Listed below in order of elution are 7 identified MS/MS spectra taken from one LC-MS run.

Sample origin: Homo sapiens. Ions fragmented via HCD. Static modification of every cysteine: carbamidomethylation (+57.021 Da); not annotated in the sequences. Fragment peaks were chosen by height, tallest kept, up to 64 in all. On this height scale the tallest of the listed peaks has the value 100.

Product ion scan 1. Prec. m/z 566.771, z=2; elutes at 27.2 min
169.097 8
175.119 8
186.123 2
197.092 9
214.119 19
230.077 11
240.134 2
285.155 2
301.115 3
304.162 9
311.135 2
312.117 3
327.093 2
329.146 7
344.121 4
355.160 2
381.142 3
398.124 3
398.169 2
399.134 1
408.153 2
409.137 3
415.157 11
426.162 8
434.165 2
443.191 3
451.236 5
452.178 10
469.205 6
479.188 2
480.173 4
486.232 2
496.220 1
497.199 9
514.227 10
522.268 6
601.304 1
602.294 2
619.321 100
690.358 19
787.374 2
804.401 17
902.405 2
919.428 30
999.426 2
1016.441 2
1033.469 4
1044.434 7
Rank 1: VNDNAPAFER
Probability correct: 99%
Labelled peaks:
169.097 8 AP internal
175.119 8 y1
186.123 2 a2
197.092 9 b2-NH3
214.119 19 b2
230.077 11 ND internal
240.134 2 APA internal
285.155 2 n/a
301.115 3 DNA internal
304.162 9 y2
311.135 2 b3-H2O
312.117 3 b3-NH3
327.093 2 n/a
329.146 7 b3
344.121 4 NDN internal
355.160 2 n/a
381.142 3 n/a
398.124 3 n/a
398.169 2 DNAP internal
399.134 1 n/a
408.153 2 n/a
409.137 3 n/a
415.157 11 NDNA internal
426.162 8 b4-NH3
434.165 2 n/a
443.191 3 b4
451.236 5 n/a
452.178 10 n/a
469.205 6 n/a
479.188 2 n/a
480.173 4 n/a
486.232 2 a5
496.220 1 b5-H2O
497.199 9 b5-NH3
514.227 10 b5
522.268 6 y4
601.304 1 y5-H2O
602.294 2 y5-NH3
619.321 100 y5
690.358 19 y6
787.374 2 y7-NH3
804.401 17 y7
902.405 2 y8-NH3
919.428 30 y8
999.426 2 n/a
1016.441 2 y9-NH3
1033.469 4 y9
1044.434 7 n/a

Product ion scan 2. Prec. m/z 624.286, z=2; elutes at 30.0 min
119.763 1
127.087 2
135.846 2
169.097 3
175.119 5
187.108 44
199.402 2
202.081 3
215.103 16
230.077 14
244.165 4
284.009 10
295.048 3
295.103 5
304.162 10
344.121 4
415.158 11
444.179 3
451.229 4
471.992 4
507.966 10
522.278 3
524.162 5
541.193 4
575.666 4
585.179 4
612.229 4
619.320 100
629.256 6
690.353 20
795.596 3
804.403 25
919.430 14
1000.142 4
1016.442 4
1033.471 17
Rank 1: DVNDNAPAFER
Probability correct: 99%
Labelled peaks:
119.763 1 n/a
127.087 2 n/a
135.846 2 n/a
169.097 3 AP internal
175.119 5 y1
187.108 44 a2
199.402 2 n/a
202.081 3 ND-CO internal
215.103 16 b2
230.077 14 ND internal
244.165 4 n/a
284.009 10 n/a
295.048 3 n/a
295.103 5 n/a
304.162 10 y2
344.121 4 NDN internal
415.158 11 NDNA internal
444.179 3 b4
451.229 4 y3
471.992 4 n/a
507.966 10 n/a
522.278 3 n/a
524.162 5 n/a
541.193 4 b5-NH3
575.666 4 n/a
585.179 4 n/a
612.229 4 b6-NH3
619.320 100 y5
629.256 6 b6
690.353 20 y6
795.596 3 n/a
804.403 25 y7
919.430 14 y8
1000.142 4 n/a
1016.442 4 y9-NH3
1033.471 17 y9

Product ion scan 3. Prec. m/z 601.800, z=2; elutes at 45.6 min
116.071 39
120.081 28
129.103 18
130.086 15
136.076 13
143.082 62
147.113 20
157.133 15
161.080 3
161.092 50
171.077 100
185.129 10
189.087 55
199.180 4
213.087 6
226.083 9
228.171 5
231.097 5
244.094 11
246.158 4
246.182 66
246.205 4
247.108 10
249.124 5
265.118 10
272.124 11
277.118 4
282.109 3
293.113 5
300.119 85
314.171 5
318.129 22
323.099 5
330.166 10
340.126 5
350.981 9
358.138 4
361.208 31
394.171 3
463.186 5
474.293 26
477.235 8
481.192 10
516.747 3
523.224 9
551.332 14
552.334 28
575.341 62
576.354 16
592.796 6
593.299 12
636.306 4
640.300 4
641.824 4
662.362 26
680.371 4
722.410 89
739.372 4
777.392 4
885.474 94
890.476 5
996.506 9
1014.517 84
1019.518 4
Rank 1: STEYFTLDVK
Probability correct: 99%
Labelled peaks:
116.071 39 n/a
120.081 28 imm. F
129.103 18 y1-H2O
130.086 15 y1-NH3
136.076 13 imm. Y
143.082 62 n/a
147.113 20 y1
157.133 15 n/a
161.080 3 n/a
161.092 50 a2
171.077 100 b2-H2O
185.129 10 n/a
189.087 55 b2
199.180 4 n/a
213.087 6 TE-H2O internal
226.083 9 n/a
228.171 5 y2-H2O
231.097 5 TE internal
244.094 11 n/a
246.158 4 n/a
246.182 66 y2
246.205 4 n/a
247.108 10 n/a
249.124 5 FT internal
265.118 10 EY-CO internal
272.124 11 n/a
277.118 4 n/a
282.109 3 n/a
293.113 5 EY internal
300.119 85 b3-H2O
314.171 5 n/a
318.129 22 b3
323.099 5 n/a
330.166 10 TLD internal
340.126 5 n/a
350.981 9 n/a
358.138 4 n/a
361.208 31 y3
394.171 3 n/a
463.186 5 b4-H2O
474.293 26 y4
477.235 8 FTLD internal
481.192 10 b4
516.747 3 n/a
523.224 9 n/a
551.332 14 n/a
552.334 28 n/a
575.341 62 y5
576.354 16 n/a
592.796 6 prec-H2O++
593.299 12 n/a
636.306 4 n/a
640.300 4 n/a
641.824 4 n/a
662.362 26 n/a
680.371 4 n/a
722.410 89 y6
739.372 4 n/a
777.392 4 n/a
885.474 94 y7
890.476 5 n/a
996.506 9 y8-H2O
1014.517 84 y8
1019.518 4 n/a

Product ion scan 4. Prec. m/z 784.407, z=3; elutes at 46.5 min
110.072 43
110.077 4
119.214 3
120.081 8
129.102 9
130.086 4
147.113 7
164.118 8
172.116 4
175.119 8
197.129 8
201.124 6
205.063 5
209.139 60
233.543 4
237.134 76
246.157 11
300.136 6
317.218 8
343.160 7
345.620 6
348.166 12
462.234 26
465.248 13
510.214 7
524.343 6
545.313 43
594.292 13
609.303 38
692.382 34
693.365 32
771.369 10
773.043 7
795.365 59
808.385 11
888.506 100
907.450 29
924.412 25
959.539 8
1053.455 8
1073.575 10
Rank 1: HVEVEVKDINDNAPVFPMAVK
Probability correct: 99%
Labelled peaks:
110.072 43 imm. H
110.077 4 n/a
119.214 3 n/a
120.081 8 imm. F
129.102 9 y1-H2O
130.086 4 y1-NH3
147.113 7 y1
164.118 8 n/a
172.116 4 n/a
175.119 8 n/a
197.129 8 PV internal
201.124 6 n/a
205.063 5 n/a
209.139 60 a2
233.543 4 n/a
237.134 76 b2
246.157 11 n/a
300.136 6 PMA internal
317.218 8 y3
343.160 7 DIN internal
345.620 6 n/a
348.166 12 b3-H2O
462.234 26 n/a
465.248 13 b4
510.214 7 n/a
524.343 6 n/a
545.313 43 y5
594.292 13 b5
609.303 38 n/a
692.382 34 y6
693.365 32 b6
771.369 10 n/a
773.043 7 n/a
795.365 59 n/a
808.385 11 n/a
888.506 100 y8
907.450 29 n/a
924.412 25 n/a
959.539 8 y9
1053.455 8 n/a
1073.575 10 y10

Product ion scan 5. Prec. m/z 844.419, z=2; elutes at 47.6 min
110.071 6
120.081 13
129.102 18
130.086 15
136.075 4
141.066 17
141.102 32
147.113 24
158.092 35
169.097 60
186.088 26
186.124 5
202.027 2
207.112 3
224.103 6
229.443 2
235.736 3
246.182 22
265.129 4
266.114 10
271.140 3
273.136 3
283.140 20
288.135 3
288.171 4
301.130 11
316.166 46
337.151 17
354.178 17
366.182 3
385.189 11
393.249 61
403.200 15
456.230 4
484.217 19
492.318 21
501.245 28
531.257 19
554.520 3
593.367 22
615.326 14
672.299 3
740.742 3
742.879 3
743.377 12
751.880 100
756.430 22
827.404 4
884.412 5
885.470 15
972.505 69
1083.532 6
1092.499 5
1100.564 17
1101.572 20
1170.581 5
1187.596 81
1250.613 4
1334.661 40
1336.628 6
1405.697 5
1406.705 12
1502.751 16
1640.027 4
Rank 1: NAPAFSQSEYTVFVK
Probability correct: 99%
Labelled peaks:
110.071 6 n/a
120.081 13 imm. F
129.102 18 y1-H2O
130.086 15 y1-NH3
136.075 4 imm. Y
141.066 17 n/a
141.102 32 AP-CO internal
147.113 24 y1
158.092 35 a2
169.097 60 AP internal
186.088 26 b2
186.124 5 n/a
202.027 2 n/a
207.112 3 n/a
224.103 6 n/a
229.443 2 n/a
235.736 3 n/a
246.182 22 y2
265.129 4 b3-H2O
266.114 10 b3-NH3
271.140 3 n/a
273.136 3 n/a
283.140 20 b3
288.135 3 n/a
288.171 4 n/a
301.130 11 n/a
316.166 46 PAF internal
337.151 17 b4-NH3
354.178 17 b4
366.182 3 n/a
385.189 11 n/a
393.249 61 y3
403.200 15 PAFS internal
456.230 4 n/a
484.217 19 b5-NH3
492.318 21 y4
501.245 28 b5
531.257 19 PAFSQ internal
554.520 3 n/a
593.367 22 y5
615.326 14 n/a
672.299 3 n/a
740.742 3 n/a
742.879 3 y13-H2O++
743.377 12 n/a
751.880 100 y13++
756.430 22 y6
827.404 4 n/a
884.412 5 n/a
885.470 15 y7
972.505 69 y8
1083.532 6 y9-NH3
1092.499 5 n/a
1100.564 17 y9
1101.572 20 y9 iso1
1170.581 5 n/a
1187.596 81 y10
1250.613 4 n/a
1334.661 40 y11
1336.628 6 n/a
1405.697 5 y12
1406.705 12 n/a
1502.751 16 y13
1640.027 4 n/a

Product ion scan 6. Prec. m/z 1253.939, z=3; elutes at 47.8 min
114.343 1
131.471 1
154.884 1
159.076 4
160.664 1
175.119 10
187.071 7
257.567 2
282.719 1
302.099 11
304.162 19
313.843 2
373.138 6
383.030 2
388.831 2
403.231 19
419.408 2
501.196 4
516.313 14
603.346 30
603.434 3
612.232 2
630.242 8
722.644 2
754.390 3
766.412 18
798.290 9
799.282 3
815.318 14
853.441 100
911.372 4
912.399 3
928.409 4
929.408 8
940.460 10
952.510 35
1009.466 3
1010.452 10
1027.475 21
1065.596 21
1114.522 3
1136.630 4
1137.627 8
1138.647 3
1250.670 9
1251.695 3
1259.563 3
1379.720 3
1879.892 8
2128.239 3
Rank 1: [Acetyl]-KENNPPGCHIFTVSAWDADAQENALVSYSLVER
Probability correct: 90%
Labelled peaks:
114.343 1 n/a
131.471 1 n/a
154.884 1 n/a
159.076 4 SA internal
160.664 1 n/a
175.119 10 y1
187.071 7 DA internal
257.567 2 n/a
282.719 1 n/a
302.099 11 DAD internal
304.162 19 y2
313.843 2 n/a
373.138 6 DADA internal
383.030 2 n/a
388.831 2 n/a
403.231 19 y3
419.408 2 n/a
501.196 4 n/a
516.313 14 y4
603.346 30 y5
603.434 3 n/a
612.232 2 n/a
630.242 8 n/a
722.644 2 n/a
754.390 3 y13++
766.412 18 y6
798.290 9 n/a
799.282 3 n/a
815.318 14 n/a
853.441 100 y7
911.372 4 n/a
912.399 3 n/a
928.409 4 n/a
929.408 8 n/a
940.460 10 y17++
952.510 35 y8
1009.466 3 n/a
1010.452 10 n/a
1027.475 21 n/a
1065.596 21 y9
1114.522 3 n/a
1136.630 4 y10
1137.627 8 n/a
1138.647 3 n/a
1250.670 9 y11
1251.695 3 n/a
1259.563 3 n/a
1379.720 3 y12
1879.892 8 y17
2128.239 3 n/a

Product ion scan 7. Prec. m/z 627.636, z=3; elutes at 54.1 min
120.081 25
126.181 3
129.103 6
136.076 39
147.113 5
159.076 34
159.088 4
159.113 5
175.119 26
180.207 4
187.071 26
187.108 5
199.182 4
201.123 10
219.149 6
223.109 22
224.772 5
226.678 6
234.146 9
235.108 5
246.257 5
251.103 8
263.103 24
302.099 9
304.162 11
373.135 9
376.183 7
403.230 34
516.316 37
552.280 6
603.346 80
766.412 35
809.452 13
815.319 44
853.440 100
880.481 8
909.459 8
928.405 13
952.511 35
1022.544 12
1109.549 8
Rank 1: DADAQENALVSYSLVER via the M+1 peak
Probability correct: 90%
Labelled peaks:
120.081 25 n/a
126.181 3 n/a
129.103 6 n/a
136.076 39 imm. Y
147.113 5 n/a
159.076 34 a2
159.088 4 n/a
159.113 5 VS-CO internal
175.119 26 y1
180.207 4 n/a
187.071 26 b2
187.108 5 VS internal
199.182 4 n/a
201.123 10 SL internal
219.149 6 n/a
223.109 22 SY-CO internal
224.772 5 n/a
226.678 6 n/a
234.146 9 n/a
235.108 5 n/a
246.257 5 n/a
251.103 8 SY internal
263.103 24 n/a
302.099 9 b3
304.162 11 y2
373.135 9 b4
376.183 7 n/a
403.230 34 y3
516.316 37 y4
552.280 6 n/a
603.346 80 y5
766.412 35 y6
809.452 13 n/a
815.319 44 b8
853.440 100 y7
880.481 8 n/a
909.459 8 n/a
928.405 13 b9
952.511 35 y8
1022.544 12 n/a
1109.549 8 n/a